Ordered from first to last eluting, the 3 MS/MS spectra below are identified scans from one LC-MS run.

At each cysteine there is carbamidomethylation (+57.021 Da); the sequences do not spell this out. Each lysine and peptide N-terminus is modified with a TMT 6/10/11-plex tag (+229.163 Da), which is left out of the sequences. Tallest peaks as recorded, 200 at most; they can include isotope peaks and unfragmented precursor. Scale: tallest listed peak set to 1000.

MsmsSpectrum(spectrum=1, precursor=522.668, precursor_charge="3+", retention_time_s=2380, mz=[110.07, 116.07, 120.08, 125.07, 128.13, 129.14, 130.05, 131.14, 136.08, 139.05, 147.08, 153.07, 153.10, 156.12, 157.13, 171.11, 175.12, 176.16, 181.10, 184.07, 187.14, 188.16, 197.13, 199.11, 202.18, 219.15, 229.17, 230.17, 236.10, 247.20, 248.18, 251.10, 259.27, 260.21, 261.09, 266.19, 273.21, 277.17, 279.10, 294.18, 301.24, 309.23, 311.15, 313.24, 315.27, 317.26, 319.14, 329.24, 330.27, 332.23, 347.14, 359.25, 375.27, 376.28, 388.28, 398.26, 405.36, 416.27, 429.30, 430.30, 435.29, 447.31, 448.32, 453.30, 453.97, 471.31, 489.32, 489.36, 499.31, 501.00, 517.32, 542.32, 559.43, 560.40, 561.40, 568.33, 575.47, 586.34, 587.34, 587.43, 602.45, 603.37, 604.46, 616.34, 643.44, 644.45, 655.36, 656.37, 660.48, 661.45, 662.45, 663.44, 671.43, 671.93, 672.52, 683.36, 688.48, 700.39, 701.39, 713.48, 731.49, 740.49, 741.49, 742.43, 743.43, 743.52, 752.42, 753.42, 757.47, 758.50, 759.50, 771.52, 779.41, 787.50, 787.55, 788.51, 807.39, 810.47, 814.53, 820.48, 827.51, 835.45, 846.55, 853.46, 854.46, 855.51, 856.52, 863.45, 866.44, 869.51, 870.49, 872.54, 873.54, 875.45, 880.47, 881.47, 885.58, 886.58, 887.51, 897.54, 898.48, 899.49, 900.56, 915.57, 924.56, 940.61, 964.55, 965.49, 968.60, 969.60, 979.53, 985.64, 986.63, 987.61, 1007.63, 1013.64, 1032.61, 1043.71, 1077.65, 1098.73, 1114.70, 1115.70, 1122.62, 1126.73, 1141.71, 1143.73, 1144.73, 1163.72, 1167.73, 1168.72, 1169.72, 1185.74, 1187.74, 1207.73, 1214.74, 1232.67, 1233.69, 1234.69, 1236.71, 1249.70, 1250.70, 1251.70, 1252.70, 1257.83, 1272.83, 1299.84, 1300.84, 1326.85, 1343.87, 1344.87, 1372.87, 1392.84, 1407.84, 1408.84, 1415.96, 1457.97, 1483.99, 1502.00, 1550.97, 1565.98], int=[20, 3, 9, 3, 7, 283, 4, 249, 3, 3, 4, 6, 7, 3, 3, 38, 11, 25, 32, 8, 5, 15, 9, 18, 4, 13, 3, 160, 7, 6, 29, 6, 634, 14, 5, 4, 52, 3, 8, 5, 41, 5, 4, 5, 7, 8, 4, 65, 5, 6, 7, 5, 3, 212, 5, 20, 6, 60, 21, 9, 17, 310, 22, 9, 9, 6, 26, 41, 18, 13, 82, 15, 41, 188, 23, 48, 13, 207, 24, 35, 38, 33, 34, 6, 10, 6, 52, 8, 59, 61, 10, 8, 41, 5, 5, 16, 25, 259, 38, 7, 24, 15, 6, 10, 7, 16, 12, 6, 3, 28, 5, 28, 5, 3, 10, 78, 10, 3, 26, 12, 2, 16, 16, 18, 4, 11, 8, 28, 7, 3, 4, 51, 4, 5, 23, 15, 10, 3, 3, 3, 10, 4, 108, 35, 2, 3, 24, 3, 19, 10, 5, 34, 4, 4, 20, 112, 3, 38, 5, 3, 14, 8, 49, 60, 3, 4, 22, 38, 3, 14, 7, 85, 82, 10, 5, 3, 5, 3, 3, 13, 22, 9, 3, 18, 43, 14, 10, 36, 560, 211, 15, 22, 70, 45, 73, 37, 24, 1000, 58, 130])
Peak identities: 376.28 y(1), 489.36 y(2), 602.45 y(3), 731.49 y(4), 587.43 b(1), 688.48 b(2), 964.55 b(4), 1077.65 b(5), 359.25 y(1)-NH3, 713.48 y(4)-H2O, 814.53 y(5)-CH4SO, 915.57 y(6)-CH4SO, 771.52 b(3)-CH4SO, 900.56 b(4)-CH4SO, 1013.64 b(5)-CH4SO, 1126.73 b(6)-CH4SO, 559.43 a(1), 660.48 a(2), 230.17 intact tag, 128.13 reporter, 129.14 reporter, 131.14 reporter
Rank 1: KTM(+15.99)ELIK (prob. 0.90)
Further peaks fit a co-eluting peptide: KISYGVGVER [z=3] - 175.12 y(1), 616.34 y(6), 779.41 y(7), 787.55 b(3), 866.44 y(8), 979.53 y(9), 1007.63 b(5), 1163.72 b(7)

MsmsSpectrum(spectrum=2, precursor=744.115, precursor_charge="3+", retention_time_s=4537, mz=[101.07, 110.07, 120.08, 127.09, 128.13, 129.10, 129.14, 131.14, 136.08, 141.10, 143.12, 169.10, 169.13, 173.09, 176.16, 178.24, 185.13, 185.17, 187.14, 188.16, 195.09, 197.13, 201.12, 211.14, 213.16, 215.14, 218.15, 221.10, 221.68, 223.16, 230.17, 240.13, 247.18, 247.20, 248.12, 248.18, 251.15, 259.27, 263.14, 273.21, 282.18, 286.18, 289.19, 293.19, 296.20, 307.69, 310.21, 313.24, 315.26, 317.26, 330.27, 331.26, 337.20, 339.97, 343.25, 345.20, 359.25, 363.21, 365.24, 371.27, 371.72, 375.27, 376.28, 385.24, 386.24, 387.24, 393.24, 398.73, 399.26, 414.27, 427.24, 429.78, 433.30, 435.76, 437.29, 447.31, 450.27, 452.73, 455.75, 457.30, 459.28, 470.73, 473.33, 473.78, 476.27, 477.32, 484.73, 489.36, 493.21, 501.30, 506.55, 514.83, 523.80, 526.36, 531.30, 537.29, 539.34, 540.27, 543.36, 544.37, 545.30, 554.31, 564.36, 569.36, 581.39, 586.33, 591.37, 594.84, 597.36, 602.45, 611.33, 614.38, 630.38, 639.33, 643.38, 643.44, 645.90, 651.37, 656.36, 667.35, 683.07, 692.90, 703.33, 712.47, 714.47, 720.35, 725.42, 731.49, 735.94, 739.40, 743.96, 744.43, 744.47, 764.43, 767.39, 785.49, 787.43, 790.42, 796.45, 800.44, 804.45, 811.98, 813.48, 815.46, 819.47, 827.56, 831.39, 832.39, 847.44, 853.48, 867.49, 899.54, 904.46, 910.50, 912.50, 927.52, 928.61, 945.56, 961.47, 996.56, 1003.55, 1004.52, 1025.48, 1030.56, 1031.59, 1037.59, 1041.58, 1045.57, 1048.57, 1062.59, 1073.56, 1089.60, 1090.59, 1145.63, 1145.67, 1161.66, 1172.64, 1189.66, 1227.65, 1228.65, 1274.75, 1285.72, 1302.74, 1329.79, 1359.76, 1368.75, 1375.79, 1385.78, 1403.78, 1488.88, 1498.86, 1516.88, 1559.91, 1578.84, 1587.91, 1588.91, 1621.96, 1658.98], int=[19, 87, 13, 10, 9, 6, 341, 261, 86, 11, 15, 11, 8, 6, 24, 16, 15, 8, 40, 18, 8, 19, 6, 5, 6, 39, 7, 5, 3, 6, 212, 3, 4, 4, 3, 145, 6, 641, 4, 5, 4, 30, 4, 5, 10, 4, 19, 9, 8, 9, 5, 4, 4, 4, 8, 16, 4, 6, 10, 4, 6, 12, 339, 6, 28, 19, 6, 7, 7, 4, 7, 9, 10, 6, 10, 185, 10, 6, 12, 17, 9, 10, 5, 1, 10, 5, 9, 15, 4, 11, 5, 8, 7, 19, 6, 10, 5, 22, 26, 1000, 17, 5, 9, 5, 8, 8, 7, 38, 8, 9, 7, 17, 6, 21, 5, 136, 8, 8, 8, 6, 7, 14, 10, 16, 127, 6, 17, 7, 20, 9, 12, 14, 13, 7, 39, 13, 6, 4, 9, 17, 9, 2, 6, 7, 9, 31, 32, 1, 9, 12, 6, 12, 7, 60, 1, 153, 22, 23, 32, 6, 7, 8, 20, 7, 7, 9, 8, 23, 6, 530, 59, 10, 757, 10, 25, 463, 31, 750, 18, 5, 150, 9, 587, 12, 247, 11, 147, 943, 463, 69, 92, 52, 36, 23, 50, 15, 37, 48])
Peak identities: 376.28 y(1), 447.31 y(2), 544.37 y(3), 643.44 y(4), 714.47 y(5), 827.56 y(6), 928.61 y(7), 345.20 b(1), 501.30 b(2), 251.15 b(2)++, 614.38 b(3), 307.69 b(3)++, 371.72 b(4)++, 813.48 b(5), 435.76 b(6)++, 927.52 b(7), 1090.59 b(8), 1189.66 b(9), 1302.74 b(10), 1403.78 b(11), 1516.88 b(12), 1587.91 b(13), 359.25 y(1)-NH3, 526.36 y(3)-H2O, 597.36 b(3)-NH3, 725.42 b(4)-NH3, 363.21 b(4)-NH3++, 796.45 b(5)-NH3, 398.73 b(5)-NH3++, 853.48 b(6)-NH3, 427.24 b(6)-NH3++, 910.50 b(7)-NH3, 455.75 b(7)-NH3++, 1073.56 b(8)-NH3, 537.29 b(8)-NH3++, 1172.64 b(9)-NH3, 586.33 b(9)-H2O++, 1285.72 b(10)-NH3, 1385.78 b(11)-H2O, 1498.86 b(12)-H2O, 785.49 a(5), 1062.59 a(8), 1161.66 a(9), 1274.75 a(10), 1375.79 a(11), 1488.88 a(12), 1559.91 a(13), 141.10 internal PA-CO, 169.10 internal PA, 169.13 internal VP-CO, 185.13 internal IA, 185.17 internal VL-CO, 187.14 internal LT-CO, 197.13 internal VP, 213.16 internal VL, 215.14 internal LT, 263.14 internal YV, 286.18 internal TIA, 385.24 internal TIAV, 399.26 internal LTIA, 101.07 immonium Q, 136.08 immonium Y, 230.17 intact tag, 128.13 reporter, 129.14 reporter, 131.14 reporter, 1588.91 b(13) isotope
Rank 1: DRLQAGGYVLTIAVPAK (prob. 0.99)

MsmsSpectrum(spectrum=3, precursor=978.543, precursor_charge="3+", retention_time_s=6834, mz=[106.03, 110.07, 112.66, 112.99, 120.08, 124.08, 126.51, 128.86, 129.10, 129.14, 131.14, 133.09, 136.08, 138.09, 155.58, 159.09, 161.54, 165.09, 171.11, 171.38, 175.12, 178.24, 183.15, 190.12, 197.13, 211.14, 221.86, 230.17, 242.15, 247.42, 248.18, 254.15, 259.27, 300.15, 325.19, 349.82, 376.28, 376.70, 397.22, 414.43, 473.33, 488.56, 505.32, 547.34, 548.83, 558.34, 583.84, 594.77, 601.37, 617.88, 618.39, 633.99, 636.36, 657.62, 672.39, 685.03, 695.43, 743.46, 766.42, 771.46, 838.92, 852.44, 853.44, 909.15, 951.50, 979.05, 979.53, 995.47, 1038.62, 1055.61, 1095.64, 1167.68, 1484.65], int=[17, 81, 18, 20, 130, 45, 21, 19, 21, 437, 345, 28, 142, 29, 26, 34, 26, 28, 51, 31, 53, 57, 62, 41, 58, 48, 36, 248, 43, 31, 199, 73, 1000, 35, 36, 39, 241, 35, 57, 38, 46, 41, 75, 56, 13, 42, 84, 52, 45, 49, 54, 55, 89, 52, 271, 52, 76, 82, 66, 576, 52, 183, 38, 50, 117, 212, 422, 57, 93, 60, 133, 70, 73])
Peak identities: 376.28 y(1), 505.32 y(2), 636.36 y(3), 852.44 y(5), 951.50 y(6), 558.34 b(4), 672.39 b(5), 771.46 b(6), 1038.62 b(9), 1095.64 b(10), 743.46 a(6), 242.15 internal IGA, 254.15 internal VPG, 325.19 internal PGIG, 120.08 immonium F, 230.17 intact tag, 129.14 reporter, 131.14 reporter, 853.44 y(5) isotope
Rank 1: AGTVNVPGIGAFTAAAELIVSEMEK (prob. 0.90)

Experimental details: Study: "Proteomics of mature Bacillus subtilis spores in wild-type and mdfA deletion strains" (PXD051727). Sample species: Bacillus subtilis PY79. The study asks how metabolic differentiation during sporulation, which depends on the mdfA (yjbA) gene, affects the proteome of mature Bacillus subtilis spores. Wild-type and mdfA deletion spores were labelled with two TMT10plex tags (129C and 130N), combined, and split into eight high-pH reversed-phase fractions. Sample details: strain: PY79; material: mature spores; extract: high pH reversed-phase peptide fraction; fraction: 6. Cleaved with trypsin. Instrument for these spectra: Orbitrap Fusion.